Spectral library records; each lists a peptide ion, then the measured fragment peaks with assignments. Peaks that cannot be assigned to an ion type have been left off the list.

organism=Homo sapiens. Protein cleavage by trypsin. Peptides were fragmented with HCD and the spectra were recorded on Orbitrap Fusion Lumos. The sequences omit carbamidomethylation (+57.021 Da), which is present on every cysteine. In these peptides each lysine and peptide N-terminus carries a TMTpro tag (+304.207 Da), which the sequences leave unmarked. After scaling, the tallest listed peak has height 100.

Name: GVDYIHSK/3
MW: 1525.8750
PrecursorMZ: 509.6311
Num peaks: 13
136.075 32 imm. Y
305.214 24 cleaved tag
329.203 20 y3-H2O++
338.208 33 y3++
451.319 50 y1
461.304 10 b2
538.351 100 y2
576.330 95 b3
675.409 39 y3
711.399 17 a4
739.393 93 b4
824.482 14 a5
852.477 42 b5
Assignment confidence: 99%

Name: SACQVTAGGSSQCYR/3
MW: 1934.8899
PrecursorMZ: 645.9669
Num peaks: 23
175.118 13 y1
289.095 6 int(CQ)
392.245 17 b1
445.272 5 b2-H2O
463.282 56 b2
481.185 6 y3-NH3
498.211 7 y3
595.318 8 a3
623.313 50 b3
626.269 10 y4
713.301 18 y5
723.378 11 a4
751.371 78 b4
800.333 11 y6
822.446 6 a5
850.440 14 b5
857.354 28 y7
897.349 6 y8-NH3
914.376 100 y8
985.412 56 y9
1068.448 7 y10-H2O
1086.459 71 y10
1185.529 11 y11
Assignment confidence: 99%